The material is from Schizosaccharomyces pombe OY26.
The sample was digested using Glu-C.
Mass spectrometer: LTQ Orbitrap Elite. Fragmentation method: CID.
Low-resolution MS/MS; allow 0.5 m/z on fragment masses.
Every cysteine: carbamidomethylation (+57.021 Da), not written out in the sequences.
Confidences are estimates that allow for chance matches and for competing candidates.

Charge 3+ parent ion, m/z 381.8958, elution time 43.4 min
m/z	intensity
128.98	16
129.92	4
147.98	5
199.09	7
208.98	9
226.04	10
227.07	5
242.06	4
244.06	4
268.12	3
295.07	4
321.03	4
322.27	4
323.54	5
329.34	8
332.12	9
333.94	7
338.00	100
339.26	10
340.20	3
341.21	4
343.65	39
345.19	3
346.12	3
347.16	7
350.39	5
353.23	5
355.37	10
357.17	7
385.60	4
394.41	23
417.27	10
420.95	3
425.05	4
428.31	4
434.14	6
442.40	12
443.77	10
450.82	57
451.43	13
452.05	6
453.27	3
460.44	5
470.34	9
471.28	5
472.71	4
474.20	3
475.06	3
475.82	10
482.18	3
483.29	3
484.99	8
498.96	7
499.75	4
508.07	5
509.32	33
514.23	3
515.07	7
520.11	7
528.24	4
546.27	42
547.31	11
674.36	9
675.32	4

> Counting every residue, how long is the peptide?
Length: 9 residues.

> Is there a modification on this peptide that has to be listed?
No, there is none to report.

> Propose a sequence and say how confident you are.
DKILKERIE
Confidence: 99%

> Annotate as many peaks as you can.
  147.98 y1
  226.04 b2-H2O
  244.06 b2
  338.00 y5++
  339.26 b3-H2O
  343.65 y8+++
  355.37 b6-H2O++
  357.17 b3
  394.41 y6++
  417.27 y3
  450.82 y7++
  470.34 b4
  546.27 y4
  547.31 y4 iso1
  674.36 y5
  675.32 y5 iso1

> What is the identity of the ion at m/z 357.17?
It is b3 at m/z 357.17: the first 3 residues (DKI), charge 1+.

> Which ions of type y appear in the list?
y1, y3, y4, y5, y6, y7 and y8.

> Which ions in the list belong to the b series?
b2, b3 and b4.

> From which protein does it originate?
Endoplasmic reticulum chaperone BiP (bip1, P36604), residues 557 to 565.